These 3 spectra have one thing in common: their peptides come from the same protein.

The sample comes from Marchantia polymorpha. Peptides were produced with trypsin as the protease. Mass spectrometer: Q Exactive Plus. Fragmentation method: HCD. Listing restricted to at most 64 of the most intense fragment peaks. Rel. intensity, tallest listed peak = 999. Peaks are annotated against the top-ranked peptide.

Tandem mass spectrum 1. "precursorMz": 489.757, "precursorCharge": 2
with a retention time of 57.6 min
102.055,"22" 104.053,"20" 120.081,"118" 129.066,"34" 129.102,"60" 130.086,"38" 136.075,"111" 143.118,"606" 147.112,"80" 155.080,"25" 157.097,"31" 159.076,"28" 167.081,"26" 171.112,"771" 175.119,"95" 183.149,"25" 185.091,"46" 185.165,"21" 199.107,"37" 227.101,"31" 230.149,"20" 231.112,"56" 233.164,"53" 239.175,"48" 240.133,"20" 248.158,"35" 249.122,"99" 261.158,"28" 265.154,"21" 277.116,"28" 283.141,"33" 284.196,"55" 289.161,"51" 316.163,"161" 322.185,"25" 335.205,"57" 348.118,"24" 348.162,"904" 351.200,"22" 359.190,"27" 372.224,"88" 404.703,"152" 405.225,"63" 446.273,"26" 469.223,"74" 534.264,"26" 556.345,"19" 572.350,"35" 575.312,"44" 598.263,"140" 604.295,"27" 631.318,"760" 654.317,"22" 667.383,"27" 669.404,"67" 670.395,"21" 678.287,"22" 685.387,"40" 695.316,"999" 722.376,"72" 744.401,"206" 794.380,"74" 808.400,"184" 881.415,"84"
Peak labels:
175.119,y1
322.185,y2
469.223,y3
598.263,y4
695.316,y5
348.162,y5++
808.400,y6
404.703,y6++
171.112,b2
284.196,b3
405.225,y3-CH4SO
534.264,y4-CH4SO
631.318,y5-CH4SO
678.287,y5-NH3
316.163,y5-CH4SO++
744.401,y6-CH4SO
143.118,a2
199.107,int PE-CO
227.101,int PE
102.055,imm. E
104.053,imm. M
120.081,imm. F
Candidate sequences:
  AVLPEM(ox)FR (0.99)

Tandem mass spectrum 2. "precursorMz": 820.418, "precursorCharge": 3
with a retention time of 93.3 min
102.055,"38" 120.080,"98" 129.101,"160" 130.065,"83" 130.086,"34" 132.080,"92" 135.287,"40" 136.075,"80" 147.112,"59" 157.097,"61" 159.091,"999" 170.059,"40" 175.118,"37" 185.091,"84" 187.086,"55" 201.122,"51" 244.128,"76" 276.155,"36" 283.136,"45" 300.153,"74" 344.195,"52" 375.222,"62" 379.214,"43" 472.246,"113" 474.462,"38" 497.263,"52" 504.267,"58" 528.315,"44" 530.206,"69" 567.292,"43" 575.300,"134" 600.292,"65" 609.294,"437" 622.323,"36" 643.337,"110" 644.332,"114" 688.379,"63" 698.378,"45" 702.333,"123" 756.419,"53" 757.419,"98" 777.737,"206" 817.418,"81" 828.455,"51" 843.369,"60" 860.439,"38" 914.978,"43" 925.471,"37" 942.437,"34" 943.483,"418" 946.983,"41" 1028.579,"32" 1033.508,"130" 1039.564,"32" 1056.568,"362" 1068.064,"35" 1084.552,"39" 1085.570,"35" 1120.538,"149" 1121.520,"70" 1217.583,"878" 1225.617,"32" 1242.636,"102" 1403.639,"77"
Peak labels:
147.112,y1
276.155,y2
375.222,y3
504.267,y4
575.300,y5
688.379,y6
817.418,y7
1033.508,y9
1120.538,y10
1217.583,y11
609.294,y11++
702.333,y12++
497.263,b5
644.332,b6
757.419,b7
379.214,b7++
828.455,b8
943.483,b9
472.246,b9++
1056.568,b10
1242.636,b11
129.101,y1-H2O
130.086,y1-NH3
130.065,y2-NH3++
600.292,y11-H2O++
283.136,b3-H2O
925.471,b9-H2O
1225.617,b11-NH3
157.097,int PS-CO
185.091,int PS
300.153,int LAD
344.195,int PVF
528.315,int PVFLA
530.206,int PSSEE
643.337,int PVFLAD
102.055,imm. E
120.080,imm. F
159.091,imm. W
Candidate sequences:
  DGKPVFLADIWPSSEEIAEVEK (0.99)

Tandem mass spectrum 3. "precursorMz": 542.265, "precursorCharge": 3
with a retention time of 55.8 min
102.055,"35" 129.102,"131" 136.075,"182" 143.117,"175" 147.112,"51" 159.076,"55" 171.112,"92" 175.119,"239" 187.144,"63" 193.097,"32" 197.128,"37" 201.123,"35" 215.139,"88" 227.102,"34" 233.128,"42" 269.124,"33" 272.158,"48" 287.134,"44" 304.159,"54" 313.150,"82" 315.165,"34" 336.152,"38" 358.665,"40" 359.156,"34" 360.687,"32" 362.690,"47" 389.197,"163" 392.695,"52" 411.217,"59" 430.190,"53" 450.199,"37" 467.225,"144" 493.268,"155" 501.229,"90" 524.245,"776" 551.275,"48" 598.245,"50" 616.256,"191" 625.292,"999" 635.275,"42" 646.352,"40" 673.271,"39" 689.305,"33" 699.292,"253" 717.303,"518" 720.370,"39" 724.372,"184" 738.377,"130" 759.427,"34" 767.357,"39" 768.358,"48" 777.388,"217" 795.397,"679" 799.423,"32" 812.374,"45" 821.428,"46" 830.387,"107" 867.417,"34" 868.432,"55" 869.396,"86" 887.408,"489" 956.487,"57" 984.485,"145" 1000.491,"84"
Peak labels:
175.119,y1
304.159,y2
467.225,y3
524.245,y4
625.292,y5
313.150,y5++
738.377,y6
795.397,y7
315.165,b3
430.190,b4
501.229,b5
616.256,b6
717.303,b7
359.156,b7++
830.387,b8
887.408,b9
1000.491,b10
551.275,b11++
287.134,y2-NH3
450.199,y3-NH3
720.370,y6-H2O
360.687,y6-H2O++
777.388,y7-H2O
389.197,y7-H2O++
598.245,b6-H2O
699.292,b7-H2O
812.374,b8-H2O
869.396,b9-H2O
689.305,a7
143.117,int LG-CO
159.076,int TG
171.112,int LG
187.144,int TL-CO
197.128,int TL-H2O
215.139,int TL
272.158,int TLG
102.055,imm. E
136.075,imm. Y
Candidate sequences:
  KGEDADTLGLTGYER (0.99)

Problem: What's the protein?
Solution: aconitate hydratase (AXG93_1409s1050, A0A176WHX0).

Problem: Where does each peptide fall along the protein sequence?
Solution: DGKPVFLADIWPSSEEIAEVEK (818-839), AVLPEMFR (841-848), KGEDADTLGLTGYER (1059-1073).

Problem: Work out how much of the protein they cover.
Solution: Coverage = 45/1132 residues = 4%.